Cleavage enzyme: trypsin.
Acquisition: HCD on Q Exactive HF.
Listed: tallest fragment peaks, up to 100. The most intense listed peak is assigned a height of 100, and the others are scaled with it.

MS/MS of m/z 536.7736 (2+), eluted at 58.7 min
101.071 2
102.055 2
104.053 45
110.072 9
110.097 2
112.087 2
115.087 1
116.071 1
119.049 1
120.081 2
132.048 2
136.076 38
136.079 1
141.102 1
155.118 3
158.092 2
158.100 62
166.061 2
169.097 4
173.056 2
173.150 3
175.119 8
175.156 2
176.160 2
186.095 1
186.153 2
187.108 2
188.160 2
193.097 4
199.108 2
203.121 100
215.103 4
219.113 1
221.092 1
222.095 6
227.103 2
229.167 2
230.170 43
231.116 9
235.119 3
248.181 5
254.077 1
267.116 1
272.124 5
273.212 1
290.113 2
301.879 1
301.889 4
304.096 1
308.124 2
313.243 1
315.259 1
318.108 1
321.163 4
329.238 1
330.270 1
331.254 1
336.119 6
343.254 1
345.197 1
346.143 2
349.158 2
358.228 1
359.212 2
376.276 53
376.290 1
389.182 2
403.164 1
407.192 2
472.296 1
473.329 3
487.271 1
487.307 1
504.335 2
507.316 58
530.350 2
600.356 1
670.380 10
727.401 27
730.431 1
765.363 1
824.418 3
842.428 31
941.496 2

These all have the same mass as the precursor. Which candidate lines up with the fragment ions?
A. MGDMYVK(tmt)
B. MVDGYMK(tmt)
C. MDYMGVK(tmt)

B fits best. Matched b and y ions per candidate: 3 for A, 9 for B and 2 for C.

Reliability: secure, 99%
Assigned peaks: 104.053 -> imm M, 136.076 -> imm Y, 173.056 -> internal DG, 187.108 -> internal VD-CO, 193.097 -> internal GY-CO, 203.121 -> a2, 215.103 -> internal VD, 221.092 -> internal GY, 230.170 -> cleaved tag, 231.116 -> b2, 272.124 -> internal VDG, 336.119 -> internal DGY, 346.143 -> b3, 376.276 -> y1, 403.164 -> b4, 507.316 -> y2, 670.380 -> y3, 727.401 -> y4, 824.418 -> y5-H2O, 842.428 -> y5, 941.496 -> y6